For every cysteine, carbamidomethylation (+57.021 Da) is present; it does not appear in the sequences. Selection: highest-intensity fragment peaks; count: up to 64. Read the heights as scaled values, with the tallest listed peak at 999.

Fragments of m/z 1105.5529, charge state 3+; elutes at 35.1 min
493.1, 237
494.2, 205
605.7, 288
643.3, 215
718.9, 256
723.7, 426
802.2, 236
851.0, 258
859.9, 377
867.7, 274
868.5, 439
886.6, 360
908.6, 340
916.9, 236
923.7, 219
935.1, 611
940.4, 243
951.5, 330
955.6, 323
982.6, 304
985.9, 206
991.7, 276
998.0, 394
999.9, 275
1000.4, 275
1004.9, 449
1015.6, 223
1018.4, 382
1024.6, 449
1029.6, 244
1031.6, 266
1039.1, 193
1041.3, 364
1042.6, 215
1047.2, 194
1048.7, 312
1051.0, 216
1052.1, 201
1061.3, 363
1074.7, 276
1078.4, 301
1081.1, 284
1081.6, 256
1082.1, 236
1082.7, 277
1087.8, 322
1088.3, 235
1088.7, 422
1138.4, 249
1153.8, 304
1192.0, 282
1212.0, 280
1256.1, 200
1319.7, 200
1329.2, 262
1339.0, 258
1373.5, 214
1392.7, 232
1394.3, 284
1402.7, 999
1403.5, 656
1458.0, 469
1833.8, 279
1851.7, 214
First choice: GGGLAGVGPVKMEPGQVSNDQQHGQVQQQQQK [90%]
Modified residues: none
Chemical formula: C137H224N46O48S
Monoisotopic mass: 3313.6222 Da
Share of listed intensity explained: 19%
Cleavages seen: 9 of 31
Measured neutral mass: 3313.637 Da
Assigned peaks: y7 (886.6) | y16^2+ (940.4) | y17^2+ (1004.9) | y19^2+ (1081.6) | y21^2+ (1212.0) | y22^3+ (851.0) | y29^3+ (1048.7) | b12 (1024.6) | b13 (1153.8) | b28^2+ (1392.7) | b19^2+ or y7-H2O (868.5) | y11-NH3 or b27-H2O^2+ (1319.7)

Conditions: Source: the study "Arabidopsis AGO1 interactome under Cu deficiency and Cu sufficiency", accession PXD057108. Taxonomy: Arabidopsis thaliana. Protein digestion was performed with trypsin. The measurements used Orbitrap Fusion as the mass spectrometer and CID for fragmentation. MS2 resolution: low (0.5 m/z tolerance).